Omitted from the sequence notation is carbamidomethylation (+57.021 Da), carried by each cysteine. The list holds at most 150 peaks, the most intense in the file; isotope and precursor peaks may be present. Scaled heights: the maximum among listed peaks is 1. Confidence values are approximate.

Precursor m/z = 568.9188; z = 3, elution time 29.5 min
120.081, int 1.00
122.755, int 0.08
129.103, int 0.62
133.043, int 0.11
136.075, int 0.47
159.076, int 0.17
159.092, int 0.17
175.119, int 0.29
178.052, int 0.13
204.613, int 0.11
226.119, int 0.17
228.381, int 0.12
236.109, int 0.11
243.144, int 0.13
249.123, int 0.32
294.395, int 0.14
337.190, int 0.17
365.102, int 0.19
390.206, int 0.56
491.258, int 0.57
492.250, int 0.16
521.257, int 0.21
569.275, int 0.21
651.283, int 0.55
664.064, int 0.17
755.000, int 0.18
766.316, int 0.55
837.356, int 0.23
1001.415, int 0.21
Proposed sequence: FENKWYADCTSAGR
Probability: 0.90
Modifications: only the fixed ones
Elemental formula: C74H105N21O24S
Mass error: -1.0 ppm
Intensity explained: 63%
Backbone bonds with an ion: 6 of 13
Species: Homo sapiens
Fragment ions:
120.081,immonium F
491.258,y5
390.206,y4
766.316,y7
651.283,y6
136.075,immonium Y
249.123,a2
175.119,y1
837.356,y8
159.092,immonium W
159.076,internal-SA
243.144,internal-NK
133.043,immonium C(cam)

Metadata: Taxonomy: Homo sapiens. Experimental condition: material: extracellular vesicles from monocyte-derived macrophages. Protein digestion was performed with trypsin. The technique used to fragment the peptides was HCD.